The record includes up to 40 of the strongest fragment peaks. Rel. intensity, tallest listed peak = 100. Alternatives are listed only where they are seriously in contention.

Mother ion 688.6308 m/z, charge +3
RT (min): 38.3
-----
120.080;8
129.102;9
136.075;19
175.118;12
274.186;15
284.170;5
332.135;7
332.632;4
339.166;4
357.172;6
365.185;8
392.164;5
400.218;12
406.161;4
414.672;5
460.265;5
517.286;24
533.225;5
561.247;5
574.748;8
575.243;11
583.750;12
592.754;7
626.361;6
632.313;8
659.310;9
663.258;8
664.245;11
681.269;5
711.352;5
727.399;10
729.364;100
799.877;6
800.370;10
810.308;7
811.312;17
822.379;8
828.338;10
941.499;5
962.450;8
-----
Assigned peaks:
- y1, 175.118
- y2, 274.186
- y3, 460.265
- y4, 517.286
- y5, 632.313
- y6, 729.364
- y6++, 365.185
- b5, 681.269
- b6, 828.338
- b6++, 414.672
- b10++, 592.754
- y6-H2O, 711.352
- b5-H2O, 663.258
- b5-NH3, 664.245
- b5-H2O++, 332.135
- b6-NH3, 811.312
- b6-NH3++, 406.161
- b9-H2O++, 533.225
- b10-H2O++, 583.750
- int PTGT, 357.172
- imm. F, 120.080
- imm. Y, 136.075
Sequence: QHYHDFPTGTC(triox)PDGWVR, very likely
PTMs: trioxidation on C11; Chemical formula: C90H122N26O29S; Calculated monoisotopic mass: 2062.8592 Da; Mass error: +5.5 ppm; Intensity explained: 70%; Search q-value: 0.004; Observed mass: 2062.871 Da

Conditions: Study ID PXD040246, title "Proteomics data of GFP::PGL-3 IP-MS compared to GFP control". The specimen is from Caenorhabditis elegans. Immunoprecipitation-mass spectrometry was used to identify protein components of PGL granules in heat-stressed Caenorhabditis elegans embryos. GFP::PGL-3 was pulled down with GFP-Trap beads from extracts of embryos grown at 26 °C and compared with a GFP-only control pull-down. Proteolytic enzyme: trypsin. Fragmentation by HCD; spectra measured on Orbitrap Exploris 480.